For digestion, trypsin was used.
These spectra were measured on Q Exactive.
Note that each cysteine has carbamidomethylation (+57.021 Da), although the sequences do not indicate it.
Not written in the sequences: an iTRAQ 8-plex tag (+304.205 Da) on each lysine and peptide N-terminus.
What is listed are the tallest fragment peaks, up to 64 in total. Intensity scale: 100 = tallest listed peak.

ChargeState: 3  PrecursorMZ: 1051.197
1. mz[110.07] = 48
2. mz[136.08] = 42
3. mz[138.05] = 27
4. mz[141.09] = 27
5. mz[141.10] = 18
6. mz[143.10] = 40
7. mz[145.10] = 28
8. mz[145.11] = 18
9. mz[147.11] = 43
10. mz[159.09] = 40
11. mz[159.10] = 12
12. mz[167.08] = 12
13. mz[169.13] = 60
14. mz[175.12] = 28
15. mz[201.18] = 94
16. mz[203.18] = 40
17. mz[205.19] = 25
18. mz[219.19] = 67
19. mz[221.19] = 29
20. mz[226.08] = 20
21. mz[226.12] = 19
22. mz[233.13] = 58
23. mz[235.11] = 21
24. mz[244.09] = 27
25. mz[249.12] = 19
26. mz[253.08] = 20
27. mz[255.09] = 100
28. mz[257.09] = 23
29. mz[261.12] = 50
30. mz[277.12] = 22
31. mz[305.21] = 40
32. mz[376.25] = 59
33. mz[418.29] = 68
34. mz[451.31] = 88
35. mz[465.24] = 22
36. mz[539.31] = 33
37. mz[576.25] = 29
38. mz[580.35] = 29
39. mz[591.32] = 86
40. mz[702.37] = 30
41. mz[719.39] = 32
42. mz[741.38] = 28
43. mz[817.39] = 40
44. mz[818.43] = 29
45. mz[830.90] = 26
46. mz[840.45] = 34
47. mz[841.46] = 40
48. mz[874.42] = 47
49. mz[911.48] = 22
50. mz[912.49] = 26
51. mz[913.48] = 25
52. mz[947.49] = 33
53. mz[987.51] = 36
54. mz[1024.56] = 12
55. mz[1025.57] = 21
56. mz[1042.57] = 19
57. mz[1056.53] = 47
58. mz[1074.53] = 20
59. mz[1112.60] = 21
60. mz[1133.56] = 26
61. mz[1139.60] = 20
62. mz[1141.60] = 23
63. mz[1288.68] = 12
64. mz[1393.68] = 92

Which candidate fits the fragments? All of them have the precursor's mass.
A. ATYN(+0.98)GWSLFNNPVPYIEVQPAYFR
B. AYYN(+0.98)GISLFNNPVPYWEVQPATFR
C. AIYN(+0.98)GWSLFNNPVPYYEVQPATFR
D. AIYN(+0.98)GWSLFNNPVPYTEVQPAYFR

Answer: B (AYYN(+0.98)GISLFNNPVPYWEVQPATFR).

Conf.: very strong, 99%
Interpreted peaks:
| m/z | ion |
|---|---|
| 136.08 | imm Y |
| 159.09 | imm W |
| 175.12 | y1 |
| 305.21 | tag ion |
| 376.25 | b1 |
| 465.24 | y8-H2O^2 |
| 539.31 | b2 |
| 576.25 | internal PYWE |
| 591.32 | y5 |
| 702.37 | b3 |
| 719.39 | y6 |
| 817.39 | b4 |
| 818.43 | y7 |
| 874.42 | b5 |
| 947.49 | y8 |
| 987.51 | b6 |
| 1056.53 | b7-H2O |
| 1074.53 | b7 |
| 1133.56 | y9 |
| 1139.60 | y19^2 |
| 1393.68 | y11 |